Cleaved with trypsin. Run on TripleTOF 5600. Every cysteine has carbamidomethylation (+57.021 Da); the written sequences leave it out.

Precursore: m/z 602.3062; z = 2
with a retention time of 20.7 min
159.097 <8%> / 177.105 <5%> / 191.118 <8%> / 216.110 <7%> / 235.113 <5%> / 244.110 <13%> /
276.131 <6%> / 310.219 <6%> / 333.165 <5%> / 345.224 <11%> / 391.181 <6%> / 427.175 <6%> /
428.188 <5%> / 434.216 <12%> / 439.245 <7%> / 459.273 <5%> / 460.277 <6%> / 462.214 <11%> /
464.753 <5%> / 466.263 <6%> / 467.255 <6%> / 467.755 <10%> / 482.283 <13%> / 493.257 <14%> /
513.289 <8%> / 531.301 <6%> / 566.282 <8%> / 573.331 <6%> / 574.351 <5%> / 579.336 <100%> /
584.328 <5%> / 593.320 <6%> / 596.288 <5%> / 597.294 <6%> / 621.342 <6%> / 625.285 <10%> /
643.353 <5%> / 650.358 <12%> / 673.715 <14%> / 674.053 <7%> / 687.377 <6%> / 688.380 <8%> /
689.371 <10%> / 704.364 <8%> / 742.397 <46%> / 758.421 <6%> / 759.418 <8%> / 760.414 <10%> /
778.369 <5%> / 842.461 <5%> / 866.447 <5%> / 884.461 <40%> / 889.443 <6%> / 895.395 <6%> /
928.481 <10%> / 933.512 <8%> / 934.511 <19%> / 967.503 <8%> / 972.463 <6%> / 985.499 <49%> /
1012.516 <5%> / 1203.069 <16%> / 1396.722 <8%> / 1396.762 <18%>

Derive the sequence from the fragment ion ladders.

Given a precursor m/z of 602.3062 and a charge of 2+, the neutral mass equals 1202.598 Da.

Starting from water plus a proton (19.018), the y series reads from the C-terminus:
y ion 345.224: +326.206 = a gap, left open
y ion 482.283: +137.059 = H
y ion 579.336: +97.053 = P
y ion 742.397: +163.061 = Y
y ion 928.481: +186.084 = W
y ion 985.499: +57.018 = G
Delta mass, final y ion to intact peptide (MH+): 218.11 = a gap (could be A + F, in either order)

From the N-terminus, the b series, with one proton (1.007) as its origin:
b ion 276.131: +275.124 = a gap (could be F + Q, or K + M(+15.99), in either order)
b ion 462.214: +186.083 = W
b ion 625.285: +163.071 = Y
b ion 972.463: +347.178 = a gap, left open
MH+ minus water minus the last b ion: 213.13 = a gap (could be G + R, in either order)

The complement of y 345.224 lies 113.07 from b 972.463: L/I

Together the steps give {218.11}GWYPHL{213.13}, with each open stretch written as its mass. L is written for L/I.

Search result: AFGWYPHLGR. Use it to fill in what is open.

AF accounts for the 218.11 gap (calc. 218.106).
GR accounts for the 213.13 gap (calc. 213.123).
Total: 1202.599 Da calculated, 1202.598 Da from the precursor.

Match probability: 99%
Assigned peaks: 191.118 a2, 244.110 int. GW, 276.131 b3, 345.224 y3, 434.216 a4, 462.214 b4, 482.283 y4, 493.257 y8++, 579.336 y5, 625.285 b5, 742.397 y6, 928.481 y7, 972.463 b8, 985.499 y8